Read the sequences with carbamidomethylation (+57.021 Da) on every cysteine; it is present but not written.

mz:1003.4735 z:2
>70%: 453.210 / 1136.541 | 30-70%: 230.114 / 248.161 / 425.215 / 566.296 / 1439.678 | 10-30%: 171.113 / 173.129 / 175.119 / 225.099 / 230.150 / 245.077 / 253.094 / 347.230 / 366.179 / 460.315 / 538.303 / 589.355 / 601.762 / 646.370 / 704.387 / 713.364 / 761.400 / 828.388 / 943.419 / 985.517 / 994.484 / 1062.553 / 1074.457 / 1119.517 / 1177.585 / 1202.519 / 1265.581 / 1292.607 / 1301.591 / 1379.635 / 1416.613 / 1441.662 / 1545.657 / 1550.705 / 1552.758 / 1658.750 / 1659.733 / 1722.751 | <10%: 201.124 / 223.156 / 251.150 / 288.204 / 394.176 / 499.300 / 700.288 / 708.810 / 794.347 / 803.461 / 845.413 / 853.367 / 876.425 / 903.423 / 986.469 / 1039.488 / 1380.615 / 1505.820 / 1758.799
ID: GLLGDGNNEPYDDFRLPN
Estimated probability: 0.90
PTMs: none
Theoretical neutral mass: 2004.9177 Da
Precursor error: +7.3 ppm
Explained intensity: 25%
Observed mass: 2004.932 Da
Specificity: one end was not made by the enzyme
Order not shown by the fragments: G1-L2, G4-D5, G6-N7, R15-L16, P17-N18
Ion assignments: [(171.113, "b2"), (230.114, "y2"), (499.300, "y4"), (646.370, "y5"), (761.400, "y6"), (794.347, "internal PYDDFR"), (853.367, "b9-NH3"), (876.425, "y7"), (1039.488, "y8"), (1119.517, "y9-NH3"), (1136.541, "y9"), (1265.581, "y10"), (1379.635, "y11"), (1550.705, "y13"), (1722.751, "y15")]

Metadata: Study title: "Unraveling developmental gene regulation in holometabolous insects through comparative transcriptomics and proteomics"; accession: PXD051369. Sample: Bombyx mori. The proteins were cleaved with trypsin. Acquisition details: instrument Orbitrap Exploris 480, fragmentation HCD.